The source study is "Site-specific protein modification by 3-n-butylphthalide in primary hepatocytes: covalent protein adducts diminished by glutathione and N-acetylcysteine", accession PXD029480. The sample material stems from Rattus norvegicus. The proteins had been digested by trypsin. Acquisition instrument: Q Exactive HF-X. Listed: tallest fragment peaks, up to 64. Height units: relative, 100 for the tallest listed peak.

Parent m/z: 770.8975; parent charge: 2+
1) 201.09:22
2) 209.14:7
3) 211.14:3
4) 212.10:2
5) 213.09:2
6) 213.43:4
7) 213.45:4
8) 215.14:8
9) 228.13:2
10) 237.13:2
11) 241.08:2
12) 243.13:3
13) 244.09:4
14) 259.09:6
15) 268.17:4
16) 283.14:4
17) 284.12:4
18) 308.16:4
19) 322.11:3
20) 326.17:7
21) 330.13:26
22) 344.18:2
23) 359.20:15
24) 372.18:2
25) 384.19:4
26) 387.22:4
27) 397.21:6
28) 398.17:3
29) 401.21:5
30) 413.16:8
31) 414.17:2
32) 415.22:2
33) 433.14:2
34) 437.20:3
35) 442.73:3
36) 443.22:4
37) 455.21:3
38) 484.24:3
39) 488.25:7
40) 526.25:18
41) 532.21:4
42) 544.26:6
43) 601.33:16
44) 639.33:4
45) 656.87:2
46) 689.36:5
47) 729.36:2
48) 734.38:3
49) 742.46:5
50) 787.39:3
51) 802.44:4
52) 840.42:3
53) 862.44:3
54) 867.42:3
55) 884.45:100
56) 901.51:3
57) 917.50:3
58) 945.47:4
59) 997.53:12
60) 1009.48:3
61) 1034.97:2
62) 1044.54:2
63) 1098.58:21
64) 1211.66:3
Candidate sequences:
  AEEITIPADVTPER (secure)
Formula: C66H109N17O25; Cleavages seen: 8 of 13; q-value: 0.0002; Protein match: Mitochondrial Rho GTPase (Rhot1, A1L1L6); Protein positions: 50-63; Residues whose order the peaks leave open: A1-E2, A8-D9, V10-T11, P12-R14
Peaks accounted for:
1) 201.09:22 b2
2) 209.14:7 ?
3) 211.14:3 ?
4) 212.10:2 ?
5) 213.09:2 ?
6) 213.43:4 ?
7) 213.45:4 ?
8) 215.14:8 int IT
9) 228.13:2 ?
10) 237.13:2 ?
11) 241.08:2 int EE-H2O
12) 243.13:3 ?
13) 244.09:4 ?
14) 259.09:6 int EE
15) 268.17:4 ?
16) 283.14:4 ?
17) 284.12:4 ?
18) 308.16:4 ?
19) 322.11:3 ?
20) 326.17:7 int EIT-H2O
21) 330.13:26 b3
22) 344.18:2 int EIT
23) 359.20:15 ?
24) 372.18:2 ?
25) 384.19:4 y3-NH3
26) 387.22:4 ?
27) 397.21:6 int IPAD
28) 398.17:3 ?
29) 401.21:5 y3
30) 413.16:8 ?
31) 414.17:2 ?
32) 415.22:2 a4
33) 433.14:2 ?
34) 437.20:3 ?
35) 442.73:3 y8++
36) 443.22:4 b4
37) 455.21:3 ?
38) 484.24:3 int PADVT
39) 488.25:7 ?
40) 526.25:18 b5-H2O
41) 532.21:4 ?
42) 544.26:6 b5
43) 601.33:16 y5
44) 639.33:4 b6-H2O
45) 656.87:2 ?
46) 689.36:5 ?
47) 729.36:2 ?
48) 734.38:3 ?
49) 742.46:5 ?
50) 787.39:3 y7
51) 802.44:4 ?
52) 840.42:3 ?
53) 862.44:3 ?
54) 867.42:3 y8-NH3
55) 884.45:100 y8
56) 901.51:3 ?
57) 917.50:3 ?
58) 945.47:4 ?
59) 997.53:12 y9
60) 1009.48:3 ?
61) 1034.97:2 ?
62) 1044.54:2 ?
63) 1098.58:21 y10
64) 1211.66:3 y11